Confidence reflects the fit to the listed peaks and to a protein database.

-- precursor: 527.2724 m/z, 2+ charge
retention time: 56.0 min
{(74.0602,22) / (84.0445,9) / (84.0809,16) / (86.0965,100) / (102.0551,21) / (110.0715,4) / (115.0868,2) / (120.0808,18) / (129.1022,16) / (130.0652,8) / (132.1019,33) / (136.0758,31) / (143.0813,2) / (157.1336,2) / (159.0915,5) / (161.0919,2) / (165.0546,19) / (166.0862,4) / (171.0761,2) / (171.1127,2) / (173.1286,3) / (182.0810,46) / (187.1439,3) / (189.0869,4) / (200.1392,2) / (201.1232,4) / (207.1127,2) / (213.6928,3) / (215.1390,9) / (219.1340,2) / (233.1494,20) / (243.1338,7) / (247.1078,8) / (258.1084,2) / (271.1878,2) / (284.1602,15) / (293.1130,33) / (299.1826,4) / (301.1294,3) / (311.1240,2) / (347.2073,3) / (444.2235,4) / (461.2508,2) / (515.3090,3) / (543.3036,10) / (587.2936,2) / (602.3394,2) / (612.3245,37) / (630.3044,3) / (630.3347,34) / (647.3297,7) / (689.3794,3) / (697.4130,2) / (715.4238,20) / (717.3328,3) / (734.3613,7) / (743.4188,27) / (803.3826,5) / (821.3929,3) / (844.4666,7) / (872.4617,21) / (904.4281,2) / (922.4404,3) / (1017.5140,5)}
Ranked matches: {"KAFNWSSTL": 0.99}
Modified residues: none; Elemental formula: C49H72N12O14; Mass error: +1.1 ppm; Order not fixed by the main ion series: K1-A2
Marked peaks:
mz,ion
86.0965,immonium L/I
132.1019,y1
74.0602,immonium T
233.1494,y2
120.0808,immonium F
84.0809,immonium K-NH3
215.1390,y2-H2O
734.3613,b6
647.3297,b5
803.3826,b7-H2O
159.0915,immonium W
444.2235,b4-NH3
821.3929,b7
922.4404,b8
630.3044,b5-NH3
347.2073,b3
717.3328,b6-NH3
200.1392,b2
461.2508,b4
904.4281,b8-H2O

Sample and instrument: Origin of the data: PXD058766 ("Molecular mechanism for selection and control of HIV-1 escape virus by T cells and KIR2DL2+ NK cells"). The study's record names Homo sapiens and Human immunodeficiency virus 1. Conditions of this sample: strain: CD4.221-C*12:02; material: B lymphoblastoid cells; treatment: HIV-1 NL4-3 PolV472A infection; genotype: virus Pol V472A mutant; time: 3 days post infection; extract: HLA class I peptides (W6/32 immunoprecipitation); fraction: odd fraction pool. Protease: none. Measurements were performed with Q Exactive HF as the instrument.